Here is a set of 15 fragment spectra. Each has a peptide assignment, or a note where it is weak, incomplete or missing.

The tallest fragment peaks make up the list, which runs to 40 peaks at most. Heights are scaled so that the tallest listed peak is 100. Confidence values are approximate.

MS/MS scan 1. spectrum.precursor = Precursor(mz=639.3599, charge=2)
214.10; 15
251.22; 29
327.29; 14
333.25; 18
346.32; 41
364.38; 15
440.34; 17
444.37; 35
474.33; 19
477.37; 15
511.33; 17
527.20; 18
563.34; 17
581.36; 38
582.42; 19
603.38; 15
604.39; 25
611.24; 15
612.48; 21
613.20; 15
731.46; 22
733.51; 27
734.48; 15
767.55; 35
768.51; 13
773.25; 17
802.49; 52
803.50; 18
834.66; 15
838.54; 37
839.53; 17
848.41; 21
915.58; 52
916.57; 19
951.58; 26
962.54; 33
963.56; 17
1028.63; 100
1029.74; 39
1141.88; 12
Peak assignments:
  444.37 y4
  581.36 y5 +H
  767.55 y6 +W
  838.54 y7 +A
  951.58 y8 +I
  214.10 b2 +[Carbamidomethyl]-VG
  327.29 b3 +I
  440.34 b4 +I
  511.33 b5 +A
  834.66 b7 +WH
  563.34 y5-H2O
  582.42 y5 iso1
  768.51 y6 iso1
  839.53 y7 iso1
ID: [Carbamidomethyl]-VGIIAWHPTAR
Conf.: 0.60
Could also be: n/a
Precursor neutral mass: 1276.705 Da

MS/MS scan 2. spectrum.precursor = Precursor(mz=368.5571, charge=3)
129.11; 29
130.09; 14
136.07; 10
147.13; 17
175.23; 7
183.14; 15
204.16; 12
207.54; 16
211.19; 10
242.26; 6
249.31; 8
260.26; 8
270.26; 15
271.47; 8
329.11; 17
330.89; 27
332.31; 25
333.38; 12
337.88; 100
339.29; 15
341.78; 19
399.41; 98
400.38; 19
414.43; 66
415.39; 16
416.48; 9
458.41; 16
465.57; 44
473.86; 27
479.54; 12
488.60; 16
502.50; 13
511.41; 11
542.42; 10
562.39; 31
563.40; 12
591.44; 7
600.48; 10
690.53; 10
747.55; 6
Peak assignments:
  147.13 y1 +K
  260.26 y2 +I
  542.42 y4 +K[Carbamidomethyl]P
  270.26 b2 +RL
  399.41 b3 +E
  562.39 b4 +Y
  747.55 b5 +K[Carbamidomethyl]
  479.54 b7++ +PI
  339.29 y3-H2O
  465.57 y7-H2O++
  129.11 a1 or y1-H2O
  136.07 imm. Y
  400.38 b3 iso1
  563.40 b4 iso1
ID: RLEYK[Carbamidomethyl]PIK
Conf.: 0.50
Could also be: n/a
Precursor neutral mass: 1102.649 Da

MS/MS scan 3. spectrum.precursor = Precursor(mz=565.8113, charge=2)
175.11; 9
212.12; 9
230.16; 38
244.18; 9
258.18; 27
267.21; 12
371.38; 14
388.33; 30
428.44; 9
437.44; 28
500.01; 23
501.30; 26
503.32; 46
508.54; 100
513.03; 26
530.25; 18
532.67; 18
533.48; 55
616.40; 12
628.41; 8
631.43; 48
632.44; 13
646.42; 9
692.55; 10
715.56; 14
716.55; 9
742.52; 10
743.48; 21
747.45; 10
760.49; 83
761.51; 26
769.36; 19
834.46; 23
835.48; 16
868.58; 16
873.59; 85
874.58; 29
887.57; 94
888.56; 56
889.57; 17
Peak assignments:
  175.11 y1 +R
  388.33 y3 +VN
  503.32 y4 +D
  631.43 y5 +K
  760.49 y6 +E
  873.59 y7 +I
  437.44 y7++
  258.18 b2 +[Carbamidomethyl]-SL
  371.38 b3 +I
  628.41 b5 +EK
  743.48 b6 +D
  230.16 a2
  632.44 y5 iso1
  761.51 y6 iso1
  874.58 y7 iso1
ID: [Carbamidomethyl]-SLIEKDVNR
Conf.: 0.65
Could also be: n/a
Precursor neutral mass: 1129.608 Da

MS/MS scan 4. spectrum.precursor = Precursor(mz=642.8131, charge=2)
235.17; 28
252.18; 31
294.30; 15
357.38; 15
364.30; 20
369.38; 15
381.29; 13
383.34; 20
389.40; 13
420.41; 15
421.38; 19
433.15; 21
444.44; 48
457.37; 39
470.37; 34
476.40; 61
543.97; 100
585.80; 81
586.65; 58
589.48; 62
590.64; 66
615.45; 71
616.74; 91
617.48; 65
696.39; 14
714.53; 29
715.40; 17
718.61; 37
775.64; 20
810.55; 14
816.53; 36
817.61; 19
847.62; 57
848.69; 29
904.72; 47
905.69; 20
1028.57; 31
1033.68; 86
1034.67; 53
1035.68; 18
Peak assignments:
  389.40 y3 +TLR
  476.40 y4 +S
  589.48 y5 +I
  718.61 y6 +E
  904.72 y7 +E[Carbamidomethyl]
  1033.68 y8 +E
  252.18 b2 +NH
  381.29 b3 +E
  696.39 b5 +E[Carbamidomethyl]E
  235.17 b2-NH3
  364.30 b3-NH3
  905.69 y7 iso1
  1034.67 y8 iso1
ID: NHEE[Carbamidomethyl]EISTLR
Conf.: 0.40
Could also be: NHEEE[Carbamidomethyl]ISTLR, 0.20; NHE[Carbamidomethyl]EEISTLR, 0.10
The site of the modification is ambiguous.
Precursor neutral mass: 1283.612 Da

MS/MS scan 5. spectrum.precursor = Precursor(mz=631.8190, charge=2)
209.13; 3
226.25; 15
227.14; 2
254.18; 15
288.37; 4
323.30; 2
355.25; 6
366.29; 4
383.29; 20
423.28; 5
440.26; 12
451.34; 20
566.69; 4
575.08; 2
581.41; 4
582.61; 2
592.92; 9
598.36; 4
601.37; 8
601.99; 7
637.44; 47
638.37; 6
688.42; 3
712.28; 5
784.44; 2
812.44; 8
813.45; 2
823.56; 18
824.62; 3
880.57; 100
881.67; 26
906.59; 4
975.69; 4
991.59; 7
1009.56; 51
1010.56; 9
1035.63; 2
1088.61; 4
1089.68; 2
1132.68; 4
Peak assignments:
  288.37 y2 +IR
  451.34 y3 +Y
  637.44 y4 +W
  823.56 y5 +W
  880.57 y6 +G
  1009.56 y7 +E
  254.18 b2 +[Delta:H(2)C(2)]-NL
  383.29 b3 +E
  440.26 b4 +G
  812.44 b6 +WW
  1088.61 b8 +YI
  991.59 y7-H2O
  366.29 b3-NH3
  423.28 b4-NH3
  226.25 a2
  355.25 a3
  598.36 a5
  784.44 a6
  638.37 y4 iso1
  813.45 b6 iso1
  824.62 y5 iso1
  881.67 y6 iso1
  1010.56 y7 iso1
  1089.68 b8 iso1
ID: [Delta:H(2)C(2)]-NLEGWWYIR
Conf.: 0.85
Could also be: n/a
Backbone bonds with an ion: 7 of 8
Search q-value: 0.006
Protein match: SH3 and PX domain-containing protein 2A (SH3PXD2A, Q5TCZ1)
Precursor neutral mass: 1261.623 Da

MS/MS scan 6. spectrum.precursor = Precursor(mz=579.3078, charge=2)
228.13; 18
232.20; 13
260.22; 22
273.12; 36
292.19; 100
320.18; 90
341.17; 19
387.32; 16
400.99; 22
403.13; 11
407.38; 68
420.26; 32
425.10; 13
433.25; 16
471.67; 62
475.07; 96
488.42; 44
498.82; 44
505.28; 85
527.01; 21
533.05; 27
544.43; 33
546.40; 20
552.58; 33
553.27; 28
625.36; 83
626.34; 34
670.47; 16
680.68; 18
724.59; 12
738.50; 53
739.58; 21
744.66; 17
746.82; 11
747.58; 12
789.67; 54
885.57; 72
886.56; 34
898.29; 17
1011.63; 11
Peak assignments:
  260.22 y2 +LK
  488.42 y4 +NN
  625.36 y5 +H
  738.50 y6 +I
  885.57 y7 +F
  273.12 b2 +[Carbamidomethyl]-SQ
  420.26 b3 +F
  670.47 b5 +IH
  1011.63 b8 +NNL
  403.13 b3-NH3
  626.34 y5 iso1
  739.58 y6 iso1
  886.56 y7 iso1
ID: [Carbamidomethyl]-SQFIHNNLK
Conf.: 0.55
Could also be: n/a
Precursor neutral mass: 1156.601 Da

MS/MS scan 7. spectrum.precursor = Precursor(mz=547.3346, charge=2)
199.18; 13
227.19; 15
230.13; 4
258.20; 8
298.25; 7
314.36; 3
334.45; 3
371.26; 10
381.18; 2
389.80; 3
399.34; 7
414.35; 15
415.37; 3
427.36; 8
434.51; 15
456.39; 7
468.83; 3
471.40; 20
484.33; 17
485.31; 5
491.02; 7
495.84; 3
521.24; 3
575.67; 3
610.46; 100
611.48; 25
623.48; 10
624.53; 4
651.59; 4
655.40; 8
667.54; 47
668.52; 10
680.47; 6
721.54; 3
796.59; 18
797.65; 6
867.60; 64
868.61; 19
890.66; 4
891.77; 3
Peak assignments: none
ID: unidentified
Precursor neutral mass: 1092.655 Da

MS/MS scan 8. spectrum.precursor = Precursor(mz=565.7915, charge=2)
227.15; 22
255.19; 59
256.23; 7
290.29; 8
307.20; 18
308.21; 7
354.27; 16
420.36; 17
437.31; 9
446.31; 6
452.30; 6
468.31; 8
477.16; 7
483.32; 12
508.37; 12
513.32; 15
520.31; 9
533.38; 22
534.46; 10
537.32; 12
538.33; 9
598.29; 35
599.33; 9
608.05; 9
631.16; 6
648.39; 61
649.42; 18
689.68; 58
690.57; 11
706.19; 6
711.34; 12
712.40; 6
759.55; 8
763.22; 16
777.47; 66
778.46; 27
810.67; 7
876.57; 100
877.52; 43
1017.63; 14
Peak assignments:
  307.20 y2 +C[Carbamidomethyl]K
  420.36 y3 +L
  533.38 y4 +I
  648.39 y5 +D
  777.47 y6 +E
  876.57 y7 +V
  255.19 b2 +[Delta:H(2)C(2)]-ID
  354.27 b3 +V
  483.32 b4 +E
  598.29 b5 +D
  711.34 b6 +I
  290.29 y2-NH3
  227.15 a2
  534.46 y4 iso1
  599.33 b5 iso1
  649.42 y5 iso1
  712.40 b6 iso1
  778.46 y6 iso1
  877.52 y7 iso1
ID: [Delta:H(2)C(2)]-IDVEDILC[Carbamidomethyl]K
Conf.: 0.85
Could also be: n/a
Backbone bonds with an ion: 6 of 8
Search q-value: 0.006
Protein match: TBC1 domain family member 15 (TBC1D15, Q8TC07)
Precursor neutral mass: 1129.568 Da

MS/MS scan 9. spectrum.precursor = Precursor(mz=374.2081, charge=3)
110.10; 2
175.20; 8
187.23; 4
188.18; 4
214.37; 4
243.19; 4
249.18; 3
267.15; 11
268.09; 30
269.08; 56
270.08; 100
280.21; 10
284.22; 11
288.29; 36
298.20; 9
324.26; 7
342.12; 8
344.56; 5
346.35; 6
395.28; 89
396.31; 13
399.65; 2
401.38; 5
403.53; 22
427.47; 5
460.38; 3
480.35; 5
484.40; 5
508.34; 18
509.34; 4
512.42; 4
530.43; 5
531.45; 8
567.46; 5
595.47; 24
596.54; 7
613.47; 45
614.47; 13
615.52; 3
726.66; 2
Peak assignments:
  175.20 y1 +R
  288.29 y2 +L
  401.38 y3 +L
  484.40 y4 +T[Dehydrated]
  613.47 y5 +E
  726.66 y6 +L
  267.15 b2 +HE
  324.26 b3 +G
  395.28 b4 +A
  508.34 b5 +L
  595.47 y5-H2O
  298.20 y5-H2O++
  249.18 b2-H2O
  396.31 b4 iso1
  509.34 b5 iso1
  596.54 y5-H2O iso1
  614.47 y5 iso1
ID: HEGALET[Dehydrated]LLR
Conf.: 0.75
Could also be: HEGALE[Dehydrated]TLLR, 0.15
The site of the modification is ambiguous.
Protein match: Programmed cell death 6-interacting protein (PDCD6IP, Q8WUM4)
Precursor neutral mass: 1119.602 Da

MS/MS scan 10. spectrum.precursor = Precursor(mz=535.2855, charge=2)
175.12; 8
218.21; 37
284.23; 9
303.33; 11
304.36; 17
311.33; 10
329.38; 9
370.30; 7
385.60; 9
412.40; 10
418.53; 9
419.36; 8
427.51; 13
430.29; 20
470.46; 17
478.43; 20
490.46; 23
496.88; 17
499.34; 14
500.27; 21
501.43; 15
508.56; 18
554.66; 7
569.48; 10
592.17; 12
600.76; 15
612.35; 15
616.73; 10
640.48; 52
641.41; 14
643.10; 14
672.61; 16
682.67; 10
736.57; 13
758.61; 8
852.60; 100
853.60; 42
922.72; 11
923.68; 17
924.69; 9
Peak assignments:
  218.21 y2 +AK
  430.29 y4 +PD
  284.23 b2 +[Formyl]-VR
  470.46 b4 +GE
  569.48 b5 +V
  640.48 b6 +A
  852.60 b8 +PD
  923.68 b9 +A
  412.40 y4-H2O
  641.41 b6 iso1
  853.60 b8 iso1
  924.69 b9 iso1
ID: [Formyl]-VRGEVAPDAK
Conf.: 0.80
Could also be: n/a
Precursor neutral mass: 1068.556 Da

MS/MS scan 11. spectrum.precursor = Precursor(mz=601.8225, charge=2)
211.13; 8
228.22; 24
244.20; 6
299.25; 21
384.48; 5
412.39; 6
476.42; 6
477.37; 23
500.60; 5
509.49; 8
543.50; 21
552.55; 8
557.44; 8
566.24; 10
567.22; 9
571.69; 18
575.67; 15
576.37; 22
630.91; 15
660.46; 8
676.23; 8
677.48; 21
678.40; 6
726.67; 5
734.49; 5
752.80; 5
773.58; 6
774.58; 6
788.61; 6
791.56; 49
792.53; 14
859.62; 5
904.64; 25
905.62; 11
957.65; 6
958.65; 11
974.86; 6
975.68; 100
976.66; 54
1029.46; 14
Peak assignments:
  477.37 y4
  576.37 y5 +V
  677.48 y6 +T
  791.56 y7 +N
  904.64 y8 +L
  975.68 y9 +A
  552.55 y10++ +Q
  228.22 b2 +VQ
  299.25 b3 +A
  412.39 b4 +L
  726.67 b7 +NTV
  660.46 y6-NH3
  773.58 y7-H2O
  774.58 y7-NH3
  957.65 y9-H2O
  958.65 y9-NH3
  543.50 y10-H2O++
  211.13 b2-NH3
  509.49 b5-NH3
  384.48 a4
  678.40 y6 iso1
  792.53 y7 iso1
  905.62 y8 iso1
  976.66 y9 iso1
ID: VQALNTVN[Deamidated]QSK
Conf.: 0.70
Could also be: VQALNTVNQ[Deamidated]SK, 0.25
The site of the modification is ambiguous.
Protein match: SH3 and PX domain-containing protein 2A (SH3PXD2A, Q5TCZ1)
Precursor neutral mass: 1201.630 Da

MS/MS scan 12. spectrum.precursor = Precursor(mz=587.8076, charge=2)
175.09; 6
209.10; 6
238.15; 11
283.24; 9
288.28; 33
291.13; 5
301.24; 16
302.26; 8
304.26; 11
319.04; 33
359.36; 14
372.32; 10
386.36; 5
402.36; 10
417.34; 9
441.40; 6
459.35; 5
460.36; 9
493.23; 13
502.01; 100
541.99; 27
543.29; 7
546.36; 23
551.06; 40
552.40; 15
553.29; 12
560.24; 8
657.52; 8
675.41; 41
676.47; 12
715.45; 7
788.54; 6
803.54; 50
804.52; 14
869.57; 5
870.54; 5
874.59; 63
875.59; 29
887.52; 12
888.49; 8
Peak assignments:
  175.09 y1 +R
  288.28 y2 +L
  417.34 y3 +E
  546.36 y4 +E
  675.41 y5 +E
  803.54 y6 +K
  402.36 y6++
  874.59 y7 +A
  502.01 y8++ +K
  301.24 b2 +[Carbamidomethyl]-DK
  372.32 b3 +A
  887.52 b7
  283.24 b2-H2O
  869.57 b7-H2O
  870.54 b7-NH3
  676.47 y5 iso1
  804.52 y6 iso1
  875.59 y7 iso1
  888.49 b7 iso1
ID: [Carbamidomethyl]-DKAKEEELR
Conf.: 0.70
Could also be: D[Carbamidomethyl]KAKEEELR, 0.15
The site of the modification is ambiguous.
Precursor neutral mass: 1173.601 Da

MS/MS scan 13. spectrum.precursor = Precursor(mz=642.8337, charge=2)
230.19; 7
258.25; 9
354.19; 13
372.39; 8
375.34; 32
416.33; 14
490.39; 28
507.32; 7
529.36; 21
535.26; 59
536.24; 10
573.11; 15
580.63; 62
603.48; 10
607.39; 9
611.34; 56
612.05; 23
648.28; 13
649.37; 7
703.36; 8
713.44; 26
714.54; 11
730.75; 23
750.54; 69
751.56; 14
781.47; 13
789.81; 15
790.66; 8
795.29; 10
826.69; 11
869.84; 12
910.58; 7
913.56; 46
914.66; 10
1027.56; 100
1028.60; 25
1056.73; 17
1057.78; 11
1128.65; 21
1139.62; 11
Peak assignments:
  375.34 y3 +SLR
  490.39 y4 +D
  750.54 y6 +IF
  913.56 y7 +Y
  1027.56 y8 +N
  1128.65 y9 +T
  258.25 b2 +[Carbamidomethyl]-VT
  372.39 b3 +N
  535.26 b4 +Y
  648.28 b5 +I
  910.58 b7 +FD
  354.19 b3-H2O
  230.19 a2
  507.32 a4
  536.24 b4 iso1
  649.37 b5 iso1
  751.56 y6 iso1
  914.66 y7 iso1
  1028.60 y8 iso1
ID: [Carbamidomethyl]-VTNYIFDSLR
Conf.: 0.90
Could also be: n/a
Elemental formula: C58H89N15O18
Backbone bonds with an ion: 7 of 9
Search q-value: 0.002
Protein match: TBC1 domain family member 15 (TBC1D15, Q8TC07)
Precursor neutral mass: 1283.653 Da

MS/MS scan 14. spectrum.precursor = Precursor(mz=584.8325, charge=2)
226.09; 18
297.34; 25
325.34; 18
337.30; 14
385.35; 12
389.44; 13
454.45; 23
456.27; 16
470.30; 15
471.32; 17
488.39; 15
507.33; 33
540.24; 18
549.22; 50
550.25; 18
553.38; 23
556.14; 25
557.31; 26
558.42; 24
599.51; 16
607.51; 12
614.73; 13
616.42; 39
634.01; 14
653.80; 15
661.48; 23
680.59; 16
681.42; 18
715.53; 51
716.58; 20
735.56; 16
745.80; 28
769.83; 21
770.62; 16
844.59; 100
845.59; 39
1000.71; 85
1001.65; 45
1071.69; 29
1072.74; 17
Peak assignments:
  389.44 y3 +LEK
  488.39 y4 +V
  616.42 y5 +Q
  715.53 y6 +V
  844.59 y7 +E
  1000.71 y9 +GV
  1071.69 y10 +A
  226.09 b3 +PAG
  325.34 b4 +V
  454.45 b5 +E
  553.38 b6 +V
  681.42 b7 +Q
  470.30 y4-H2O
  471.32 y4-NH3
  297.34 a4
  716.58 y6 iso1
  845.59 y7 iso1
  1001.65 y9 iso1
  1072.74 y10 iso1
ID: PAGVEVQVLEK
Conf.: 0.99
Could also be: n/a
Elemental formula: C52H89N13O17
Backbone bonds with an ion: 8 of 10
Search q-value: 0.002
Protein match: SH3 and PX domain-containing protein 2A (SH3PXD2A, Q5TCZ1)
Precursor neutral mass: 1167.650 Da

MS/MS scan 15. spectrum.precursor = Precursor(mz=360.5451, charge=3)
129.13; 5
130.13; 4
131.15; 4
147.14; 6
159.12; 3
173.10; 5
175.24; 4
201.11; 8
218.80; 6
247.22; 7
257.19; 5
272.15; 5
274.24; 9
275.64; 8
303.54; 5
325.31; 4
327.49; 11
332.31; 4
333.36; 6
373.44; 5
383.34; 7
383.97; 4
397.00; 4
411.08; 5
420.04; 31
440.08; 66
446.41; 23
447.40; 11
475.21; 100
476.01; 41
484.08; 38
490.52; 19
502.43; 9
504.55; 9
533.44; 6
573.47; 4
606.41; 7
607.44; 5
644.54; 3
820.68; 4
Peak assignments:
  147.14 y1 +K
  373.44 y3 +LI
  502.43 y4 +E
  573.47 y5 +A
  644.54 y6 +A
  420.04 y7++ +H[Carbamidomethyl]
  484.08 y8++ +Q
  218.80 b3++ +LQH[Carbamidomethyl]
  129.13 y1-H2O
ID: LQH[Carbamidomethyl]AAELIK
Conf.: 0.80
Could also be: [Carbamidomethyl]-LQHAAELIK, 0.10
The site of the modification is ambiguous.
Protein match: Programmed cell death 6-interacting protein (PDCD6IP, Q8WUM4)
Precursor neutral mass: 1078.613 Da

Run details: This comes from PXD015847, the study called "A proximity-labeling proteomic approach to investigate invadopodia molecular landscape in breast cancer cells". Derived from Homo sapiens. Digestion protease: trypsin. Measured on LTQ Orbitrap Velos. Low-resolution MS/MS; allow 0.5 m/z on fragment masses.